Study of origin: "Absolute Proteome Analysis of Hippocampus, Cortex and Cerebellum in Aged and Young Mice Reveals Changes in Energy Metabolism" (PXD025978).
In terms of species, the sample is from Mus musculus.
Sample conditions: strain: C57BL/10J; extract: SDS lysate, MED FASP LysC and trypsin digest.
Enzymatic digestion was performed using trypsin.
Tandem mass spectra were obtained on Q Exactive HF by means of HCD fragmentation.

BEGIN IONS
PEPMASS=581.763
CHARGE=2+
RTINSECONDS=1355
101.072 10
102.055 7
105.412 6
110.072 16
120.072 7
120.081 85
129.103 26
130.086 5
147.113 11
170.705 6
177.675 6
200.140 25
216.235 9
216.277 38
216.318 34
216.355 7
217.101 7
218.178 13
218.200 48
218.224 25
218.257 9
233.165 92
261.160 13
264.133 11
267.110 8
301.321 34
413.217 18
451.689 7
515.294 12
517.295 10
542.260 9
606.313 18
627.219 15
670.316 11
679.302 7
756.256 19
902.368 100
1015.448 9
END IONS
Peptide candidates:
  FICEQEHEK | 99%
Modifications: none; Formula: C50H75N13O17S; Theoretical neutral mass: 1161.5125 Da; Cleavages seen: 6 of 8; Protein: Heat shock protein 105 kDa (Hsph1, Q61699); Protein positions: 657-665; Neutral mass: 1161.511 Da
Assignments: 902.368 (y7); 233.165 (a2); 120.081 (imm F); 129.103 (y1-H2O); 413.217 (y3); 110.072 (imm H); 261.160 (b2); 147.113 (y1); 670.316 (y5); 101.072 (imm Q); 542.260 (y4); 1015.448 (y8); 267.110 (EH internal); 102.055 (imm E); 451.689 (y7++); 217.101 (IC internal); 130.086 (y1-NH3)